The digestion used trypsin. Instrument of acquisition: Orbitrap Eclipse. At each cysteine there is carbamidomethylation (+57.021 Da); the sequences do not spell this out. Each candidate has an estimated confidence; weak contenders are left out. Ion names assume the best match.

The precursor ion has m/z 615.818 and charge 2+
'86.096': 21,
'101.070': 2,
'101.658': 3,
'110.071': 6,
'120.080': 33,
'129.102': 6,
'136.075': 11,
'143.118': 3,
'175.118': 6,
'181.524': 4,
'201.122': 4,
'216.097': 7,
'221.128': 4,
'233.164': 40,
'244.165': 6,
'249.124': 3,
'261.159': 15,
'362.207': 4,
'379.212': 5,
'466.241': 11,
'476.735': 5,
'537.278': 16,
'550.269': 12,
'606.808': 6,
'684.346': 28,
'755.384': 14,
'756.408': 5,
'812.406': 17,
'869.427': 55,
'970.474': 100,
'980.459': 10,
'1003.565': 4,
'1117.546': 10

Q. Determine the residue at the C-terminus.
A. Arginine, i.e. R.

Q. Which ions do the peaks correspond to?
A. 175.118 -> y1 +R; 379.212 -> y3 +FG; 466.241 -> y4 +S; 537.278 -> y5 +A; 684.346 -> y6 +F; 755.384 -> y7 +A; 812.406 -> y8 +G; 869.427 -> y9 +G; 970.474 -> y10 +T; 1117.546 -> y11 +F; 261.159 -> b2 +LF; 362.207 -> b3 +T; 476.735 -> y10-H2O^2+; 550.269 -> y11-H2O^2+; 233.164 -> a2; 606.808 -> prec-H2O^2+; 216.097 -> int. TGG; 221.128 -> int. FT-CO; 249.124 -> int. FT; 86.096 -> imm L/I; 120.080 -> imm F

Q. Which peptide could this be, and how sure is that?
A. LFTGGAFASFGR
Estimated probability: 99%
Next best: nothing close

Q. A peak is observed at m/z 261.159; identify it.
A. You are looking at b2 at m/z 261.159, which corresponds to the first 2 residues (LF), charge 1+.

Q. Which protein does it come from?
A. DEP domain-containing protein (TGME49_277790, S8G1F7), residues 98 to 109.

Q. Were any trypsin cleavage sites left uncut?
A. The peptide contains none.

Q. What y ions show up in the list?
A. y1, y3, y4, y5, y6, y7, y8, y9, y10 and y11.